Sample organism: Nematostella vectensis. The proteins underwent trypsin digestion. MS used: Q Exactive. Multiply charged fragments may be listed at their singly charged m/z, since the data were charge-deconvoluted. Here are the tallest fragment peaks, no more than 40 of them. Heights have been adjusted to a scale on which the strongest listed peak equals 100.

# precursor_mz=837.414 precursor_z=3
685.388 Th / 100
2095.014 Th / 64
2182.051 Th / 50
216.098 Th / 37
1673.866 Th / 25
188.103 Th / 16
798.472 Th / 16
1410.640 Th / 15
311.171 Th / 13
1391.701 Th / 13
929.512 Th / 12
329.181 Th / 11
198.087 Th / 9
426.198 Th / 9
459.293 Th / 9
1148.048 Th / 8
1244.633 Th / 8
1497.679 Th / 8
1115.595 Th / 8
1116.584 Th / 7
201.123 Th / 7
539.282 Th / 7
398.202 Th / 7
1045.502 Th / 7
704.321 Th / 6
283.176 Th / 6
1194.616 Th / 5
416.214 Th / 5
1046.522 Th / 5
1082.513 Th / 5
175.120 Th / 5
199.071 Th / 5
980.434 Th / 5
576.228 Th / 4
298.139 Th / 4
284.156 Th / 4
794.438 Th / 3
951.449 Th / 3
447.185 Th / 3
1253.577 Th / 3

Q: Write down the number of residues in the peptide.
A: It has 21 residues.

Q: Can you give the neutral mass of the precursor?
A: 2509.220 Da = 3 × (m/z − 1.00728).

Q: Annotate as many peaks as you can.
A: 188.10: a2, 198.09: b2-H2O, 199.07: b2-NH3, 201.12: int. LS, 216.10: b2, 298.14: int. PEA, 311.17: b3-H2O, 329.18: b3, 398.20: b4-H2O, 416.21: b4, 426.20: int. PEAQ, 447.19: int. PSFD, 459.29: y4, 539.28: int. PEAQL, 576.23: int. PSFDE, 685.39: y6, 704.32: int. PSFDEK, 798.47: y7, 929.51: y8, 1115.60: y9, 1244.63: y10, 1391.70: y11, 2095.01: y17, 2182.05: y18

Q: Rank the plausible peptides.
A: NTLSPSFDEKFEWMIPEAQLK
Probability: 99%

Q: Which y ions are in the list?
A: y4, y6, y7, y8, y9, y10, y11, y17 and y18.

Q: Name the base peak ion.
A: The ion observed at m/z 685.388 is y6. It represents the last 6 residues (PEAQLK), charge 1+.

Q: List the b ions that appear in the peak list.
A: b2, b3 and b4.

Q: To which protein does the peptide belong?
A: Uncharacterized protein (NEMVEDRAFT_v1g247335, A7STM9), residues 691 to 711.